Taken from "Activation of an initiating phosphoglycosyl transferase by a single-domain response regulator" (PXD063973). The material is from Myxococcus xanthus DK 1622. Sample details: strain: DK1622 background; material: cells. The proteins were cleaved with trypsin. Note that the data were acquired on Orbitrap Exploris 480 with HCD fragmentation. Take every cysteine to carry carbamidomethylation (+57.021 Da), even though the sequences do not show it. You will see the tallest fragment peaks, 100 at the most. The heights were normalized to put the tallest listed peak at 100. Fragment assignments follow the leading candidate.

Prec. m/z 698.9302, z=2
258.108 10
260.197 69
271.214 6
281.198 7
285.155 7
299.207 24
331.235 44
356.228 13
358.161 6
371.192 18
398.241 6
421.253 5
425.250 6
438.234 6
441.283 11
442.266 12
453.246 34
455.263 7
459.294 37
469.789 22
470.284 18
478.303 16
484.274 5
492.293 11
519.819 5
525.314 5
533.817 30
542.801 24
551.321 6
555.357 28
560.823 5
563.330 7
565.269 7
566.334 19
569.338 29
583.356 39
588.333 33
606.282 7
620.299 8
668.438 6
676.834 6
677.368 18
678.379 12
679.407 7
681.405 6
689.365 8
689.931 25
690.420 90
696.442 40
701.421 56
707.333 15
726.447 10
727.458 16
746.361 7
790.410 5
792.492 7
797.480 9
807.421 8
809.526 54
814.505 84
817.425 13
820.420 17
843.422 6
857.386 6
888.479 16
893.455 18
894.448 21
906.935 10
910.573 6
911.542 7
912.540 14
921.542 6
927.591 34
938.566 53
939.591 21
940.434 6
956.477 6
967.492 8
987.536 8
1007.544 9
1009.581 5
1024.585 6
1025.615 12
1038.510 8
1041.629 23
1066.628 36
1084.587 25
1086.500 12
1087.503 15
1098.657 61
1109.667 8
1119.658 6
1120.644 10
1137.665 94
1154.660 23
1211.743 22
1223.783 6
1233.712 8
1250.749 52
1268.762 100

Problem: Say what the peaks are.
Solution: 260.197 [y2+ +LK], 331.235 [y3+ +A], 459.294 [y4+ +Q], 588.333 [y5+ +E], 701.421 [y6+ +L], 814.505 [y7+ +L], 927.591 [y8+ +I], 1041.629 [y9+ +N], 1098.657 [y10+ +G], 1211.743 [y11+ +L], 1268.762 [y12+ +G], 299.207 [b3+ +KGL], 356.228 [b4+ +G], 583.356 [b6+ +NI], 696.442 [b7+ +L], 809.526 [b8+ +L], 938.566 [b9+ +E], 469.789 [b9++], 1066.628 [b10+ +Q], 533.817 [b10++], 1137.665 [b11+ +A], 569.338 [b11++], 1250.749 [b12+ +L], 441.283 [y4-H2O+], 442.266 [y4-NH3+], 797.480 [y7-NH3+], 281.198 [b3-H2O+], 453.246 [b5-NH3+], 566.334 [b6-NH3+], 792.492 [b8-NH3+], 921.542 [b9-NH3+], 1119.658 [b11-H2O+], 1120.644 [b11-NH3+], 560.823 [b11-NH3++], 1233.712 [b12-NH3+], 271.214 [a3+], 910.573 [a9+], 1109.667 [a11+], 689.931 [p-H2O++], 690.420 [p-NH3++], 258.108 [internal EQ], 285.155 [internal LGN], 371.192 [internal LEQ], 398.241 [internal LGNI]

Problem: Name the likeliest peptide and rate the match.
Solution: KGLGNILLEQALK 0.99

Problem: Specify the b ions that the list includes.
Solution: b3, b4, b6, b7, b8, b9, b10, b11 and b12.

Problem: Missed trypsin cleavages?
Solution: The missed-cleavage count is 1, with no cut after K1.

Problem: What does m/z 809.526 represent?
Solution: m/z 809.526 is identified as b8+, representing the first 8 residues (KGLGNILL), charge 1+.

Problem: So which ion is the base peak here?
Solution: m/z 1268.762 is assigned as y12+, that is, the last 12 residues (GLGNILLEQALK), charge 1+.